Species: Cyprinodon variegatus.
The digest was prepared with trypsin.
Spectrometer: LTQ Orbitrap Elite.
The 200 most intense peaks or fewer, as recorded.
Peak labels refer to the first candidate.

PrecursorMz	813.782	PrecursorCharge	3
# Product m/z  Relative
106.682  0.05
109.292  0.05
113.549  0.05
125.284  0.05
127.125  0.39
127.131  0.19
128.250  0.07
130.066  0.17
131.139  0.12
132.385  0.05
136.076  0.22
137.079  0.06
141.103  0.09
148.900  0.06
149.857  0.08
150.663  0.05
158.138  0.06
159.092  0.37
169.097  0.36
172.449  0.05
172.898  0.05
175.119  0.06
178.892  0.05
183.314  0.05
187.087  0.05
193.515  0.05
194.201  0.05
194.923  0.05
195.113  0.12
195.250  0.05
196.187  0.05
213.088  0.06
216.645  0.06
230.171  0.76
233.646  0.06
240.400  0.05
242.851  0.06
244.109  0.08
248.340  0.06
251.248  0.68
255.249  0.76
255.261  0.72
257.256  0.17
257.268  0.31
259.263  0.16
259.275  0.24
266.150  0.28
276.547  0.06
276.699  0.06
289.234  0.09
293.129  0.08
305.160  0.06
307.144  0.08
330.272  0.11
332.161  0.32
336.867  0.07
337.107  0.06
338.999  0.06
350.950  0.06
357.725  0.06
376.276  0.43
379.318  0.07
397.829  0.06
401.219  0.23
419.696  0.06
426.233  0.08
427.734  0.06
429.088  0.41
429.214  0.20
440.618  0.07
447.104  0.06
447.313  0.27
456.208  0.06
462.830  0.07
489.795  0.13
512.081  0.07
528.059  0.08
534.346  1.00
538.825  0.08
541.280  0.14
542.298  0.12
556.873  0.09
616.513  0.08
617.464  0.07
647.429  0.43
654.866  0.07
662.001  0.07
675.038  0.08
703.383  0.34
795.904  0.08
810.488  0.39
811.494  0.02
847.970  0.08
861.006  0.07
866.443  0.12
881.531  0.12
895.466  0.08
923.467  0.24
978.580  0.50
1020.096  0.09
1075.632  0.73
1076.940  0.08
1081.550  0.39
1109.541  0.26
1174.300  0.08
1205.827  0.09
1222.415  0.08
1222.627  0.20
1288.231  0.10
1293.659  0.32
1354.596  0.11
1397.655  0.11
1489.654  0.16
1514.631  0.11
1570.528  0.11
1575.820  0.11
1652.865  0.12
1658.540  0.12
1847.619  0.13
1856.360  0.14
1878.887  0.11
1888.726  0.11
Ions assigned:
y1+ +K[TMT6plex]	376.276
y2+ +A	447.313
y3+ +S	534.346
y4+ +I	647.429
y5+ +Y	810.488
y6+ +A	881.531
y7+ +P	978.580
y7++	489.795
y8+ +P	1075.632
b4+	703.383
b5+ +Y	866.443
b6+ +G	923.467
b7+ +W	1109.541
b8+ +L	1222.627
b9+ +A	1293.659
b2-H2O+	213.088
a6+	895.466
a7+	1081.550
int(APP)	266.150
int(PAY)	332.161
int(PPAY)	429.214
int(PPAYI)	542.298
immonium Y	136.076
immonium W	159.092
cleaved tag	230.171
tag reporter	127.125
tag reporter	127.131
tag reporter	131.139
immonium Y M+1	137.079
y5+ M+1	811.494
Proposed peptide: TEDK[TMT6plex]YGWLAAPPAYISAK[TMT6plex]
Conf.: almost certain
Formula: C109[13C]8H177N23[15N]2O31; Cleavages seen: 14 of 17; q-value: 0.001; Precursor neutral mass: 2438.324 Da; Residues the ladder does not order: T1-K4